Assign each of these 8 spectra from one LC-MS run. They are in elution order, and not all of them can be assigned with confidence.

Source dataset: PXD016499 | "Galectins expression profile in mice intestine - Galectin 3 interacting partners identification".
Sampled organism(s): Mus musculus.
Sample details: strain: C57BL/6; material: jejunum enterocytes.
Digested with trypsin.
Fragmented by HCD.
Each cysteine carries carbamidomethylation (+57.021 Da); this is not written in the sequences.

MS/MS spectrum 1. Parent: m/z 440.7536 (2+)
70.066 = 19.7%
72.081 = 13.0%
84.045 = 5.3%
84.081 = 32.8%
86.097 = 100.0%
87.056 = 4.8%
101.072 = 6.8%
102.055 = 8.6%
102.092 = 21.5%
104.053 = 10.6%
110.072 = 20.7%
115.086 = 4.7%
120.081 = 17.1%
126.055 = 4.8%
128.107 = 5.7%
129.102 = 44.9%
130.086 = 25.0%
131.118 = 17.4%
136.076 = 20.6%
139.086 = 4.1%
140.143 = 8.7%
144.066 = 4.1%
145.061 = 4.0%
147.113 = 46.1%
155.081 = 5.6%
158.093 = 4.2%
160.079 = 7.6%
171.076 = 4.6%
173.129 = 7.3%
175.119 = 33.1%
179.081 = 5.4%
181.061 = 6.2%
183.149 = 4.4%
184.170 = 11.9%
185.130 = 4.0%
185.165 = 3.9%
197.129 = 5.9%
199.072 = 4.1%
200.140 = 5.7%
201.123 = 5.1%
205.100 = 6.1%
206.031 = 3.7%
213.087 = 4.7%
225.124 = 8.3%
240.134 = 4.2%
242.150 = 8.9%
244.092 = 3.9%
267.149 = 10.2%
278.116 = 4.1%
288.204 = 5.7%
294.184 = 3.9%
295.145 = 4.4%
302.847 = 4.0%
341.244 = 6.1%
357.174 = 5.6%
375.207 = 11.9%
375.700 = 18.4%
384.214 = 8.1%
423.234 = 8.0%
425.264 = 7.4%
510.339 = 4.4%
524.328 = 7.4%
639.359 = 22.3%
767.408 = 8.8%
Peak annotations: 72.081 immonium V; 84.045 immonium Q-NH3; 86.097 immonium L/I; 101.072 immonium Q; 110.072 immonium H; 158.093 y1-NH3; 175.119 y1; 225.124 b2-NH3; 242.150 b2; 288.204 y2; 357.174 b3; 375.207 y6-H2O++; 375.700 y6-NH3++; 384.214 y6++; 425.264 y3; 524.328 y4; 639.359 y5; 767.408 y6
Ranked matches:
  IQDVHLR - 99%
Share of listed intensity explained: 39%

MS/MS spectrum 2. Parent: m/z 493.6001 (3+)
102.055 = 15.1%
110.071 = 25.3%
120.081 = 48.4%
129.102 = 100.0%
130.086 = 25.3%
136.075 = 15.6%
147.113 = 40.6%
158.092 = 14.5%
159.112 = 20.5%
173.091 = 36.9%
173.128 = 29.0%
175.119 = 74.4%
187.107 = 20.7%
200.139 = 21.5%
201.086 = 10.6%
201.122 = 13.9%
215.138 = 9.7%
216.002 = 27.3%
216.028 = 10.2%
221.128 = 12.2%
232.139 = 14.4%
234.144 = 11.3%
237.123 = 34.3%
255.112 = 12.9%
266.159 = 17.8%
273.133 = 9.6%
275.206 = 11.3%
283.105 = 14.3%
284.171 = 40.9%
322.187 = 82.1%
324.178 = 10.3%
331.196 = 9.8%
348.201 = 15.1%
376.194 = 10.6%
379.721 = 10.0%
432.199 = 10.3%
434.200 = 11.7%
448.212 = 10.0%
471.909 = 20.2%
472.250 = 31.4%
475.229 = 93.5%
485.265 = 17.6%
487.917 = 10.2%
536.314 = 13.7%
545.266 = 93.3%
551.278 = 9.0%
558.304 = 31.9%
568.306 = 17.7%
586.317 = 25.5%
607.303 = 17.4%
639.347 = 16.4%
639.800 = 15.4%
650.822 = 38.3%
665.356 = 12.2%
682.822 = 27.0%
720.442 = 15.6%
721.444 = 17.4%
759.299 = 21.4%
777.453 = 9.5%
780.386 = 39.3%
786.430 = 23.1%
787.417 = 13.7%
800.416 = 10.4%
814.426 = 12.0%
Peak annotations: 102.055 immonium E; 120.081 immonium F; 129.102 y1-H2O; 130.086 y1-NH3; 147.113 y1; 275.206 y2; 324.178 y5-H2O++; 485.265 b4; 487.917 precursor-NH3+++; 536.314 y4; 568.306 b5-H2O; 586.317 b5; 665.356 y5; 780.386 y6; 786.430 a7; 814.426 b7
Ranked matches:
  KLNETLDENFKK - 99%
Share of listed intensity explained: 27%

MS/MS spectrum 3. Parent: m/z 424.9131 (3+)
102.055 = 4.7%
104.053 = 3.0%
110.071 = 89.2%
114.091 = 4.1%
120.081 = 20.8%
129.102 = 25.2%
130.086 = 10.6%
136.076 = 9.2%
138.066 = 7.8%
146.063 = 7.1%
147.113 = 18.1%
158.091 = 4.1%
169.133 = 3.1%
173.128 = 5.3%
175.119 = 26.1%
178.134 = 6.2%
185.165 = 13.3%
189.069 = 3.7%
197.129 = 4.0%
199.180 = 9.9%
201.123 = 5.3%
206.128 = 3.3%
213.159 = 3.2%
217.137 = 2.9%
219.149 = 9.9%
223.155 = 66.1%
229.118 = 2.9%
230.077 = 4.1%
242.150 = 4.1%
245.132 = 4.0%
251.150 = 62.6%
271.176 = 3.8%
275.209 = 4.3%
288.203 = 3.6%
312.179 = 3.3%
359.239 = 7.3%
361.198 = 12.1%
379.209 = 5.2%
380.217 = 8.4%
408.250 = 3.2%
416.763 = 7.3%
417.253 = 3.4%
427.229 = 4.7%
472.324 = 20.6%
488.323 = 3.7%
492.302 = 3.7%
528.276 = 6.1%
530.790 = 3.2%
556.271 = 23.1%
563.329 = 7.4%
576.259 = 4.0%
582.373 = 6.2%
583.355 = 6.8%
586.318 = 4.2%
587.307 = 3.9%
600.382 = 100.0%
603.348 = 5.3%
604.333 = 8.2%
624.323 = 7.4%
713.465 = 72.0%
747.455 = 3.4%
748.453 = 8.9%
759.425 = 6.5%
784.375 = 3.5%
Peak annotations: 104.053 immonium M; 110.071 immonium H; 129.102 y1-H2O; 130.086 y1-NH3; 147.113 y1; 185.165 a2; 213.159 b2; 380.217 y6++; 530.790 y9++; 759.425 y6
Ranked matches:
  VIMGLPHQHLK - 90%
Share of listed intensity explained: 22%

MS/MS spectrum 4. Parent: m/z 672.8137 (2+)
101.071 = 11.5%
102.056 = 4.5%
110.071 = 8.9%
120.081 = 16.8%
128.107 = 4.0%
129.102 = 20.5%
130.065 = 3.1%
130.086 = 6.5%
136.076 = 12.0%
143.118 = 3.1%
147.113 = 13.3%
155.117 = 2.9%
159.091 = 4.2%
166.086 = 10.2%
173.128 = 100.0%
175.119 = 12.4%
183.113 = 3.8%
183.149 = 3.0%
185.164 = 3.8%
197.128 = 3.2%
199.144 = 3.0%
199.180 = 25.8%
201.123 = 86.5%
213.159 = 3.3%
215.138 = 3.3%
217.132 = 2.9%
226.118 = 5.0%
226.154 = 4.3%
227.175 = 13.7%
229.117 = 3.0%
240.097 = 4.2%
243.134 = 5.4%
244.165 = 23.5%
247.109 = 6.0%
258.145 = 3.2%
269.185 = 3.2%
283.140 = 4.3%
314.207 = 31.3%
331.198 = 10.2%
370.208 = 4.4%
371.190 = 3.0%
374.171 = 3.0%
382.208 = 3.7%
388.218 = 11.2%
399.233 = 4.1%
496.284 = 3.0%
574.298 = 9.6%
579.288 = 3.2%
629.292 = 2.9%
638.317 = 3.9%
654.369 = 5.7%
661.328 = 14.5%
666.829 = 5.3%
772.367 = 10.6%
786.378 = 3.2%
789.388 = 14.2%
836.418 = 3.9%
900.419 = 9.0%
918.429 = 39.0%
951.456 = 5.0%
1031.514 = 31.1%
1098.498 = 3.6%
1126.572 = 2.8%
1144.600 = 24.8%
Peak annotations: 101.071 immonium Q; 102.056 immonium E; 120.081 immonium F; 129.102 y1-H2O; 130.086 y1-NH3; 147.113 y1; 183.113 b2-CH4SO; 247.109 b2; 258.145 y2-NH3; 1098.498 y9
Ranked matches:
  VM(ox)MESFIDTQK - 55%
Probable co-eluting peptide: TVIIEQSWGSPK, charge 2, m/z 672.86; its peaks: 201.123 b2; 244.165 y2; 314.207 b3; 331.198 y3; 388.218 y4; 574.298 y5; 661.328 y6; 789.388 y7; 918.429 y8; 1031.514 y9; 1144.600 y10

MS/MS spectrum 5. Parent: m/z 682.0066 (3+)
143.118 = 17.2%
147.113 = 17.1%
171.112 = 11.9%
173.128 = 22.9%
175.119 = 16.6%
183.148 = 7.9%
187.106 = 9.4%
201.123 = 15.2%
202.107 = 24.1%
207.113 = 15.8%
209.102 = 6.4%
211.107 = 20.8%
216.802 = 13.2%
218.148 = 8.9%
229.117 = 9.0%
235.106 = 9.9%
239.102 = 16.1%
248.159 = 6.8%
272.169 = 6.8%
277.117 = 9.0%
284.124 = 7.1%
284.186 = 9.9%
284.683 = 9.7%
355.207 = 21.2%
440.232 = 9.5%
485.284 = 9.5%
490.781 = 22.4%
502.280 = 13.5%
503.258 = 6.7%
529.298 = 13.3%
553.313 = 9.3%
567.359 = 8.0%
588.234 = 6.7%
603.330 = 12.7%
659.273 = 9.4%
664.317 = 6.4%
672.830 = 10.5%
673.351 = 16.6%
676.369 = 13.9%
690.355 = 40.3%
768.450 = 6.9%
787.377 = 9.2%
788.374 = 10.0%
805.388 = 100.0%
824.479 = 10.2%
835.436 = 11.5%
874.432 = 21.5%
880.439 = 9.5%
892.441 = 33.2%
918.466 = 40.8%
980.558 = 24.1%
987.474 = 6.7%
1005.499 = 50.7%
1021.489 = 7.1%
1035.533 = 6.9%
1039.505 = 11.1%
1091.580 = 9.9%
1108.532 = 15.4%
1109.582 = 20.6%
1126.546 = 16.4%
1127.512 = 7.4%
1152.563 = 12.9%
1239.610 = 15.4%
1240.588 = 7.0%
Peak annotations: 143.118 int. VA-CO; 147.113 y1; 171.112 int. VA; 201.123 y2-NH3; 207.113 int. SF-CO; 209.102 int. HA; 218.148 y2; 229.117 int. LD; 235.106 int. SF; 277.117 int. EF; 355.207 y3; 502.280 y4; 503.258 y9++; 529.298 b5; 603.330 y5; 676.369 b6; 690.355 y6; 787.377 y7-H2O; 788.374 b7-NH3; 805.388 y7; 874.432 b8-H2O; 892.441 b8; 918.466 y8; 987.474 y9-H2O; 1005.499 y9; 1021.489 b9-H2O; 1039.505 b9; 1108.532 b10-H2O; 1126.546 b10; 1152.563 y10; 1239.610 b11
Ranked matches:
  KVATEFESFSLDSTFHAK - 99%
Share of listed intensity explained: 60%

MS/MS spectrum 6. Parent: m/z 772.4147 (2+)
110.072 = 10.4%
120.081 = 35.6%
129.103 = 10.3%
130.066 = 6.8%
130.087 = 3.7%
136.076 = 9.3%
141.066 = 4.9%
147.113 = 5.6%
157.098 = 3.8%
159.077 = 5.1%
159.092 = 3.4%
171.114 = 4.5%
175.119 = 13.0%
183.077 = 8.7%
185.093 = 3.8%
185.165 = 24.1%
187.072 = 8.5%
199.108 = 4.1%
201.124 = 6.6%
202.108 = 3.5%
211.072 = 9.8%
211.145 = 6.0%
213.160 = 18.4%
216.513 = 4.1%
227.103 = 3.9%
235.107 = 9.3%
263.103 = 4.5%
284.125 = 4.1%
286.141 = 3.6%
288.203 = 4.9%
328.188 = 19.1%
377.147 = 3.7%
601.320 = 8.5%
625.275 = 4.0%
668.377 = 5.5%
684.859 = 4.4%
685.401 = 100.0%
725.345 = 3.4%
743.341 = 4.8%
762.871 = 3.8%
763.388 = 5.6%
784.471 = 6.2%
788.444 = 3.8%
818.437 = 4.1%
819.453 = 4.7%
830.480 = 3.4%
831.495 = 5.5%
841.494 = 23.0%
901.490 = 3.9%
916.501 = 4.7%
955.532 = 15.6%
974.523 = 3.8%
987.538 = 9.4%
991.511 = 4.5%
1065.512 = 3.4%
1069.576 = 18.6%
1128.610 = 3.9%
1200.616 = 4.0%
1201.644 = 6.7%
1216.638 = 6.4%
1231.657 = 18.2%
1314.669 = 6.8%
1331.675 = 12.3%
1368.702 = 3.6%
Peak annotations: 120.081 immonium F; 129.103 int. GV-CO; 157.098 int. GV; 175.119 y1; 185.165 a2; 213.160 b2; 235.107 int. DF-CO; 263.103 int. DF; 288.203 y2; 328.188 b3; 377.147 int. DFN; 668.377 y6-NH3; 685.401 y6; 743.341 b7-NH3; 784.471 y7; 841.494 y8; 955.532 y9; 1069.576 y10; 1216.638 y11; 1331.675 y12
Ranked matches:
  VLDFNNGVPNSVLR - 99%
Share of listed intensity explained: 58%

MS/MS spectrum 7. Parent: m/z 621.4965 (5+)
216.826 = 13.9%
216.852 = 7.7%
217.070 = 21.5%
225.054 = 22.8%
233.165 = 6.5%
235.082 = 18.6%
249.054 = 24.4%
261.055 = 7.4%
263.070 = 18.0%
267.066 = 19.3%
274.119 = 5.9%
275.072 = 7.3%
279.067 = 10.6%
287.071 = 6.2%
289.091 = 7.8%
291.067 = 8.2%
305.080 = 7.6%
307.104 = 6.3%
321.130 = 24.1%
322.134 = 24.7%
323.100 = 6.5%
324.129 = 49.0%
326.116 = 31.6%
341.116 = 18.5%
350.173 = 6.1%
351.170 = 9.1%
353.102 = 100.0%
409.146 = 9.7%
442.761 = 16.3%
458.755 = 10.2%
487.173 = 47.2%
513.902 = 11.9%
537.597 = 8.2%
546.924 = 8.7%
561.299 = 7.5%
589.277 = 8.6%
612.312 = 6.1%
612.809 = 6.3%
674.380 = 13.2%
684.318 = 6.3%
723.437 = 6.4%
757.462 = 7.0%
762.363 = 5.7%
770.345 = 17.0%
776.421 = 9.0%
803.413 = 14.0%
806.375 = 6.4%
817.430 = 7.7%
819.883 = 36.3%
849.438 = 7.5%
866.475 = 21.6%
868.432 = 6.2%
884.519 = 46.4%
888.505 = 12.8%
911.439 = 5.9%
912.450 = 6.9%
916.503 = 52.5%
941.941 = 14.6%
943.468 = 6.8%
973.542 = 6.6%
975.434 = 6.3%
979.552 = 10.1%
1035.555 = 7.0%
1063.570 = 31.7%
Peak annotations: 351.170 y3; 513.902 b14+++; 546.924 b15+++; 684.318 y5; 770.345 b14++; 819.883 b15++; 911.439 y8-CH4SO; 941.941 b17++; 975.434 y8
Ranked matches:
  DVRPPHVNADHGDEVPFVFGSFFWGM(ox)K - 60%

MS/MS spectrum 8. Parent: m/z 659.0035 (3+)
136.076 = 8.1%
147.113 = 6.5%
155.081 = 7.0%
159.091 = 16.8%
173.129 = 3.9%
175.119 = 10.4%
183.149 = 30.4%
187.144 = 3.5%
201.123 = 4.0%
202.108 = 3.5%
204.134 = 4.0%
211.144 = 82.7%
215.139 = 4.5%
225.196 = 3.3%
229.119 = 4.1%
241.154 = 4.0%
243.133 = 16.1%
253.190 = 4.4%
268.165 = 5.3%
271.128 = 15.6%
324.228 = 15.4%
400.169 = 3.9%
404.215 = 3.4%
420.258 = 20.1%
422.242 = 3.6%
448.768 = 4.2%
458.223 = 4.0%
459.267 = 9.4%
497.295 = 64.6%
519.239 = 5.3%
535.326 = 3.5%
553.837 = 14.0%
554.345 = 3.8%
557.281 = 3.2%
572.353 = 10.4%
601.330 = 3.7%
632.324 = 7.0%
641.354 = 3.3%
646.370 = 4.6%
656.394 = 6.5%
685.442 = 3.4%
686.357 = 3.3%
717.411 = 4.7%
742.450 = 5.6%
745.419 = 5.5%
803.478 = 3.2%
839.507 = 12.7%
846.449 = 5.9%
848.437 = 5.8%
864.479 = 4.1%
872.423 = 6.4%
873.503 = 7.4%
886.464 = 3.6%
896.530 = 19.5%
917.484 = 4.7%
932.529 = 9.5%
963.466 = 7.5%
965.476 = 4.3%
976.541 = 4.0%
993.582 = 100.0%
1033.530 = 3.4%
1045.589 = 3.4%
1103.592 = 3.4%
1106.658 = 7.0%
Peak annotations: 147.113 y1; 159.091 immonium W; 204.134 y2; 404.215 y4; 519.239 y5; 632.324 y6; 686.357 b5; 745.419 y7; 846.449 y8; 872.423 b6; 917.484 y9; 1103.592 y10
Ranked matches:
  KEELWWWATLLDAEGK - 90%
Share of listed intensity explained: 11%